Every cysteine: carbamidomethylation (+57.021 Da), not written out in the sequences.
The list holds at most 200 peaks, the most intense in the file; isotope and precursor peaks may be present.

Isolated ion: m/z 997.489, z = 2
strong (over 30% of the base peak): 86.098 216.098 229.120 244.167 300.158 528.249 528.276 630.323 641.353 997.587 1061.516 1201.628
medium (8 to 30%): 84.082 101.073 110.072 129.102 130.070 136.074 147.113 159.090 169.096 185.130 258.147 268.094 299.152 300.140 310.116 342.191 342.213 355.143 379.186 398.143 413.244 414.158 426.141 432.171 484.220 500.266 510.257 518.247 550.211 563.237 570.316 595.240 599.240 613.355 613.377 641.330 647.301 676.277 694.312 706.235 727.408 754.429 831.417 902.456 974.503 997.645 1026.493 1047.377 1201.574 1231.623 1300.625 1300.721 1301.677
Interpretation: DTSQYVVGELAALENEQK - 99%
Modifications: none; Elemental formula: C85H136N22O33; Monoisotopic mass: 1992.9640 Da; Share of listed intensity explained: 20%; Backbone bonds with an ion: 9 of 17; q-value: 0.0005; Protein: EH domain-binding protein 1 (EHBP1, Q8NDI1); Protein's organism: Homo sapiens; Neutral mass: 1992.963 Da; Order not fixed by the main ion series: D1-Q4, G8-L10, A12-L13, N15-Q17
Fragment assignments: 84.082 is immonium K-NH3; 86.098 is immonium L/I; 129.102 is y1-H2O; 136.074 is immonium Y; 147.113 is y1; 258.147 is y2-NH3; 414.158 is b4-H2O; 432.171 is b4; 518.247 is y4; 595.240 is b5; 647.301 is y5; 694.312 is b6; 831.417 is y7; 902.456 is y8; 1201.628 is y11

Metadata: Source organism: Homo sapiens. Protease: trypsin. Tandem mass spectra were obtained on TripleTOF 5600.